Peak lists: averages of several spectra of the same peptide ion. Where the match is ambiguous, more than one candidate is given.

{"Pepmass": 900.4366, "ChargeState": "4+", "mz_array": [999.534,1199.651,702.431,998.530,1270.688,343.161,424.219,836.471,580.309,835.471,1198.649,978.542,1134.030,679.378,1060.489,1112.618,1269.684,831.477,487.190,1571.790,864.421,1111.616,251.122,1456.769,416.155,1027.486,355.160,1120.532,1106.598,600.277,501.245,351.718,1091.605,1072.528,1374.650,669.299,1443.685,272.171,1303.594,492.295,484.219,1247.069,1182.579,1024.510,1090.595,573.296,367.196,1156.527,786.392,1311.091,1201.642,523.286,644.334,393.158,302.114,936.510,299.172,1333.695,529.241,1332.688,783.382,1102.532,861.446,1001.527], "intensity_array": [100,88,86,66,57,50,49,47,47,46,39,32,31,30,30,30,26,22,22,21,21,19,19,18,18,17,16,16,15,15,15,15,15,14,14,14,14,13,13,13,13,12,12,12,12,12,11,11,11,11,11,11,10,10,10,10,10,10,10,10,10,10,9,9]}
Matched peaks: a2 251.122 | internal NLA 299.172 | y6²⁺ 351.718 | internal PEQ 355.160 | b3 393.158 | y4 492.295 | y6 702.431 | y7 831.477 | y8 978.542 | b18²⁺ 1060.489 | y9 1106.598 | b9 1120.532 | b19²⁺ 1134.030 | b21²⁺ 1247.069 | b22²⁺ 1311.091 | y11 1332.688 | y11 iso1 1333.695
Match: FMNLAFQHMADTAERLNEFPEQFEPLFGLR
How sure: probable
Bonds covered: 9 of 29
Protein: Uncharacterized protein YecA (yecA, P0AD05)
Order not shown by the fragments: F1-N3, L4-M9, A10-E18, P20-E21, P25-L26, F27-R30

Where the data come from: This one is from Escherichia coli. Note that fragmentation was by HCD.